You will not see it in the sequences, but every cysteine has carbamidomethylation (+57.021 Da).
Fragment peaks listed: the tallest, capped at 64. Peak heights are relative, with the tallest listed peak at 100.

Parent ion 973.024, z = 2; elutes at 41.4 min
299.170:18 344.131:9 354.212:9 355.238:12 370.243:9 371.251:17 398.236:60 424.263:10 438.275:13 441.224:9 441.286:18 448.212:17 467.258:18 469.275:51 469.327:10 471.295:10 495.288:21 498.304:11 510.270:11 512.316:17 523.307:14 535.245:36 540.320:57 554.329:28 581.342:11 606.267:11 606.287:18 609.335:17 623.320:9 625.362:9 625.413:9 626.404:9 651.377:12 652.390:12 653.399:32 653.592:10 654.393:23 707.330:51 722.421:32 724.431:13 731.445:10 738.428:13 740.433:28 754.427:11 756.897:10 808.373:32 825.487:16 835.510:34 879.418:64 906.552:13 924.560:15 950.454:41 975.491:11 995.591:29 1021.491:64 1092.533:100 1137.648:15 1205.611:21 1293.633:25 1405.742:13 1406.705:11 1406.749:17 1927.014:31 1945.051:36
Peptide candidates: {"VAAGVAALSIAAAATTASADSR": "80%", "VAAGVAALSLAAAATTASADSR": "20%"}
Precursor neutral mass: 1944.033 Da
What each peak is for the leading candidate:
m/z 299.170: b4
m/z 370.243: a5
m/z 398.236: b5
m/z 441.286: a6
m/z 448.212: y4
m/z 469.275: b6
m/z 512.316: a7
m/z 535.245: y5
m/z 540.320: b7
m/z 606.287: y6
m/z 653.399: b8
m/z 707.330: y7
m/z 722.421: b9-H2O
m/z 740.433: b9
m/z 808.373: y8
m/z 835.510: b10-H2O
m/z 879.418: y9
m/z 906.552: b11-H2O
m/z 924.560: b11
m/z 950.454: y10
m/z 995.591: b12
m/z 1021.491: y11
m/z 1092.533: y12
m/z 1137.648: b14
m/z 1205.611: y13
m/z 1405.742: y15
m/z 1406.749: y15 isotope

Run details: This sample is of Caulobacter vibrioides NA1000 origin. The sample: strain: NA1000; material: whole cells. Protease for the digest: trypsin. The mass spectrometer was timsTOF Pro.